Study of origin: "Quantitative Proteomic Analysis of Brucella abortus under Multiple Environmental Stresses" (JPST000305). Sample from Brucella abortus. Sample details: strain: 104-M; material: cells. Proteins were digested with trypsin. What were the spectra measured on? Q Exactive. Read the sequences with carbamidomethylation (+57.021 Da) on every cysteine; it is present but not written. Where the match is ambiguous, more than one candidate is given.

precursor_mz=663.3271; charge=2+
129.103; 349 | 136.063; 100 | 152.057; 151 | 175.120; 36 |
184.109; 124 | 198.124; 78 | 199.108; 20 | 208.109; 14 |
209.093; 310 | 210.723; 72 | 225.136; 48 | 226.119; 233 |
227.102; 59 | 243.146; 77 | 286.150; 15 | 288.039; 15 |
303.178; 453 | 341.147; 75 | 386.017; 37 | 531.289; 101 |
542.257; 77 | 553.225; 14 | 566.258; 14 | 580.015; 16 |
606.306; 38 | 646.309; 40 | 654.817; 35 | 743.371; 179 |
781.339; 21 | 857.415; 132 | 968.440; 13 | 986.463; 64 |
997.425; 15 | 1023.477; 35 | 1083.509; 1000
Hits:
1. NKPENPDLDQR [0.99]
PTMs: none; Theoretical neutral mass: 1324.6371 Da; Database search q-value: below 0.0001; Species: Brucella abortus; Residues the ladder does not order: P6-D7, L8-D9
Explained peaks: y1 (175.120); internal PE-CO (199.108); internal PE-H2O (209.093); b2-H2O (225.136); b2-NH3 (226.119); internal PE (227.102); b2 (243.146); y2-NH3 (286.150); y2 (303.178); internal PEN (341.147); y4 (531.289); y9 2+ (542.257); internal PENPD (553.225); b5-NH3 (566.258); y10 2+ (606.306); prec-NH3 2+ (654.817); y6 (743.371); y7 (857.415); y8-H2O (968.440); y8 (986.463); b9 (1023.477); y9 (1083.509)